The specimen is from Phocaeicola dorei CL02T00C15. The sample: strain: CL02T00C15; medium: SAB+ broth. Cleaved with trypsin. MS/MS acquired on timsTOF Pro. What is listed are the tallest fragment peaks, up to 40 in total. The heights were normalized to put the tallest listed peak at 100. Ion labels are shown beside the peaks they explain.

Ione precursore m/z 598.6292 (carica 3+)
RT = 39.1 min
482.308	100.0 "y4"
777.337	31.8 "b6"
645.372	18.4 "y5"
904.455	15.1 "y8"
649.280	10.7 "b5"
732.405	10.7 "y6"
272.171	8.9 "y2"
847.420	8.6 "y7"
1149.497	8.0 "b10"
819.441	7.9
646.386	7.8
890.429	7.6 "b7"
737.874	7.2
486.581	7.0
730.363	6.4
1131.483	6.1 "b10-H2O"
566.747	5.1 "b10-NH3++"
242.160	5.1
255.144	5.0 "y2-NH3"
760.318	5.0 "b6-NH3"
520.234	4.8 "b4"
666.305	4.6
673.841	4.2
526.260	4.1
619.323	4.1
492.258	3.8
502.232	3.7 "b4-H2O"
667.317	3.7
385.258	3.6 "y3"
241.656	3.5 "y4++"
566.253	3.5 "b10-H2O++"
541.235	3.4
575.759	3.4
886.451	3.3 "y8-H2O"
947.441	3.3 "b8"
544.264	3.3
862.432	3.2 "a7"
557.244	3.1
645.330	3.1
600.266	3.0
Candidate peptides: {"KEFDEQLGDSYPIPR": 0.99}
Modified residues: none
Chemical formula: C80H120N20O27
Monoisotopic mass: 1792.8632 Da
Matched intensity: 76%
Bonds covered: 10 of 14
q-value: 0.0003
Precursor neutral mass: 1792.866 Da
Residues whose order the peaks leave open: K1-D4, P14-R15